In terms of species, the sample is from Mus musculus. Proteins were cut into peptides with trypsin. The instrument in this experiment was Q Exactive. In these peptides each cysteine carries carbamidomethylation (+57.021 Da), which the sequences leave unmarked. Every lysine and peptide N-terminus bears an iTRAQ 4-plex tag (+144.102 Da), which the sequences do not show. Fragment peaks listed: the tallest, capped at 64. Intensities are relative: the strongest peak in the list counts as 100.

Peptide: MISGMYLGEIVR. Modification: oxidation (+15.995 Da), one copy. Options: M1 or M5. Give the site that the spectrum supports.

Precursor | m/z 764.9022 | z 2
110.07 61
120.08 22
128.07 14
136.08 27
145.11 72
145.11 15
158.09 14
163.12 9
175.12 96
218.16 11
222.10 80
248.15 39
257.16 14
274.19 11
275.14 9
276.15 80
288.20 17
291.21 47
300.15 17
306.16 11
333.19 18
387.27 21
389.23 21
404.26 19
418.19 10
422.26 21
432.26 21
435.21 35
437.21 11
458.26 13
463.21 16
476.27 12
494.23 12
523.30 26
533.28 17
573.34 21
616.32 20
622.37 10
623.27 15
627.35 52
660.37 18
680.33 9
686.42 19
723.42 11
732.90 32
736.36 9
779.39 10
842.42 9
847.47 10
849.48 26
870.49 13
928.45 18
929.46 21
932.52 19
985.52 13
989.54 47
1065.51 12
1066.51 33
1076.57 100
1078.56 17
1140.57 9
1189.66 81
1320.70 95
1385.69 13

It is M5, and not M1, that fits b1 at 276.15, b2 at 389.23 and b4 at 533.28. The residue carrying it is M5: MISGM[Oxidation]YLGEIVR.

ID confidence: 0.99
Fragment matches: immonium Y at 136.08, whole tag at 145.11, y1-NH3 at 158.09, y1 at 175.12, a1 at 248.15, y2-NH3 at 257.16, y2 at 274.19, b1 at 276.15, internal-LGE at 300.15, y3 at 387.27, b2 at 389.23, b3-H2O at 458.26, b3 at 476.27, b4 at 533.28, y5 at 573.34, b5-CH4SO at 616.32, b5 at 680.33, y6 at 686.42, parent-CH4SO++ at 732.90, b6-CH4SO at 779.39, y7 at 849.48, y8-CH4SO at 932.52, y9-CH4SO at 989.54, y10-CH4SO at 1076.57, y10 at 1140.57, y11-CH4SO at 1189.66